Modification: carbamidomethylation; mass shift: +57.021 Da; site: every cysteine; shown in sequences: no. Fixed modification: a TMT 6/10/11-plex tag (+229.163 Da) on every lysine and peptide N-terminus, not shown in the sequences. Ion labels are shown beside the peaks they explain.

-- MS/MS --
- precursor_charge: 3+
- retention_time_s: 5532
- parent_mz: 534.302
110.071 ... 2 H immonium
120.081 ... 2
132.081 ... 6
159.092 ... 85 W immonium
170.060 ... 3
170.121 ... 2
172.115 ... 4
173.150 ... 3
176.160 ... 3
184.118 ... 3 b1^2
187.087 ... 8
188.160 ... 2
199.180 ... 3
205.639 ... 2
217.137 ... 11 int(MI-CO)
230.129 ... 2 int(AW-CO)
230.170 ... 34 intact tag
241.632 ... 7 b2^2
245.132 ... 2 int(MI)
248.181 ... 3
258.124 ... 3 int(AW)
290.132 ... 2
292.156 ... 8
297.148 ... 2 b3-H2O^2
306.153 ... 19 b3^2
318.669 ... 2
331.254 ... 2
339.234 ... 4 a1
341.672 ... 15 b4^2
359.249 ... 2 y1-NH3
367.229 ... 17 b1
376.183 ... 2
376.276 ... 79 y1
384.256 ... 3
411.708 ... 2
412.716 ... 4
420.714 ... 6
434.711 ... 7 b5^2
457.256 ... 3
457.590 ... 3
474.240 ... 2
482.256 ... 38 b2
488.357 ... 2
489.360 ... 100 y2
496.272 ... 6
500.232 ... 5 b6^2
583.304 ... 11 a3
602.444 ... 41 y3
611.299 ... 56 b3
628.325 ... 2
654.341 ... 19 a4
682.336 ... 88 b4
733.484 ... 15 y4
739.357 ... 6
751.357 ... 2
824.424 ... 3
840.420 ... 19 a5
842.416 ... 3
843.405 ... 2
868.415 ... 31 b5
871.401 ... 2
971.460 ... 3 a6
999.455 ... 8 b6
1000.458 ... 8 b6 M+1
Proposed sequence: HDEAWMILK - 99%
Elemental formula: C68[13C]8H119N15[15N]2O18S | Share of listed intensity explained: 88% | Backbone bonds with an ion: 8 of 8 | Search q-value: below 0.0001 | Observed mass: 1599.884 Da

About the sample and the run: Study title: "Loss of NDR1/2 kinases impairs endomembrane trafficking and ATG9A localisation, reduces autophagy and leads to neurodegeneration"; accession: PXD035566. Biological source: Mus musculus. Sample details: strain: C57BL/6J background; material: hippocampus; time: postnatal day 20; extract: total proteome (phospho-enrichment flow-through), high-pH reversed-phase fraction; tmt mix: 5 control and 5 Ndr1/2 double knockout hippocampi; fraction: high-pH fraction 4. Peptides were generated by digestion with trypsin. The instrument was Orbitrap Eclipse, and the fragmentation method was HCD.